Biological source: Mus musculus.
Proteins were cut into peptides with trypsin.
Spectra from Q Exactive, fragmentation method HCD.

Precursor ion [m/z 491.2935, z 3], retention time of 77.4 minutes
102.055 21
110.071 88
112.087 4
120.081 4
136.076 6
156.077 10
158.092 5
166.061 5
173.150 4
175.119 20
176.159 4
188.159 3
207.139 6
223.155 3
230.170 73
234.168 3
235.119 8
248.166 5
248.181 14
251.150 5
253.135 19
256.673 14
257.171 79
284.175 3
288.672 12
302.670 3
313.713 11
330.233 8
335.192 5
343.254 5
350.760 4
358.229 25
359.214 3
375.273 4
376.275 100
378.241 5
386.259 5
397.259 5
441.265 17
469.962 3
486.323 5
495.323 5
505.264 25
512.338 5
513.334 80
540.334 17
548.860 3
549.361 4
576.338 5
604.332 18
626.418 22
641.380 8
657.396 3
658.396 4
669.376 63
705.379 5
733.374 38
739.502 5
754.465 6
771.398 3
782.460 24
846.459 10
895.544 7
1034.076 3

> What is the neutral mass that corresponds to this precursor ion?
The expression (m/z − 1.00728) × 3 evaluates to 1470.859 Da.

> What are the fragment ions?
* 376.275 = y(1)
* 513.334 = y(2)
* 257.171 = y(2) 2+
* 626.418 = y(3)
* 313.713 = y(3) 2+
* 739.502 = y(4)
* 358.229 = b(1)
* 505.264 = b(2)
* 604.332 = b(3)
* 733.374 = b(4)
* 846.459 = b(5)
* 495.323 = y(2)-H2O
* 441.265 = b(2)-CH4SO
* 540.334 = b(3)-CH4SO
* 669.376 = b(4)-CH4SO
* 782.460 = b(5)-CH4SO
* 895.544 = b(6)-CH4SO
* 330.233 = a(1)
* 576.338 = a(3)
* 705.379 = a(4)
* 469.962 = precursor-CH4SO 3+
* 223.155 = LH-CO internal
* 251.150 = LH internal
* 102.055 = Imm-E
* 110.071 = Imm-H
* 230.170 = whole tag

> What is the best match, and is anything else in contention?
(+229.16)-QM(+15.99)VEILHK(+229.16) (99%)

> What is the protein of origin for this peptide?
Glutaredoxin-3 (Glrx3, Q9CQM9), residues 166 to 173.

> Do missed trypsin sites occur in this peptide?
No missed sites.

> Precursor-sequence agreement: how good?
The theoretical m/z is 491.2951, which gives an error of -3.2 ppm.